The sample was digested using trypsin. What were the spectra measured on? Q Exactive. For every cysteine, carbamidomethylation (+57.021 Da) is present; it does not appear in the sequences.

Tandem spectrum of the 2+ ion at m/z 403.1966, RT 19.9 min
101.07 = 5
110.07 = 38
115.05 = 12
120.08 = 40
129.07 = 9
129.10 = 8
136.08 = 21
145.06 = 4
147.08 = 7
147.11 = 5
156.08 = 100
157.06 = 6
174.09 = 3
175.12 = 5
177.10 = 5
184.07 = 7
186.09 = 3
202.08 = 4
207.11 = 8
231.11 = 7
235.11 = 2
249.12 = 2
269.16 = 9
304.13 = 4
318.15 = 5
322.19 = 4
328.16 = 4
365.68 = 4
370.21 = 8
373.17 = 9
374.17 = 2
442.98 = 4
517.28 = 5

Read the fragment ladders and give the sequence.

Precursor: m/z 403.1966; charge: 2+; neutral mass: 804.379 Da.

y-ion ladder, read starting at the C-terminus, from H2O plus a proton (19.018):
y1 156.08: +137.06 = H
y2 269.16: +113.08 = L/I
y3 370.21: +101.05 = T
y4 517.28: +147.07 = F
From the last y ion to the whole peptide (MH+): 288.11 = maybe C(+57.02) + K, or C(+57.02) + Q; order not shown

b ions read from the N-terminal end; the starting point is a proton (1.007):
b? 115.05: +114.04 = perhaps N, or G + G
b? 202.08: +87.03 = S

Between the cleavages of b 202.08 and y 517.28, by the precursor mass: 87.03 = S

Result: <gap 114.04>SSFTLH, incomplete where a mass is shown. L = Leu or Ile.

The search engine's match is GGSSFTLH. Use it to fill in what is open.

114.04 = GG (calculated 114.043)
Calculated mass 804.377 Da; observed 804.379 Da.

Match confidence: 0.99
Peaks accounted for: 156.08 -> y(1), 120.08 -> imm. F, 110.07 -> imm. H, 115.05 -> b(2), 269.16 -> y(2), 370.21 -> y(3), 207.11 -> int(SF-CO), 231.11 -> int(FT-H2O), 184.07 -> b(3)-H2O, 517.28 -> y(4), 145.06 -> int(GS), 365.68 -> y(7)-H2O^2+, 202.08 -> b(3), 174.09 -> a(3), 249.12 -> int(FT), 235.11 -> int(SF)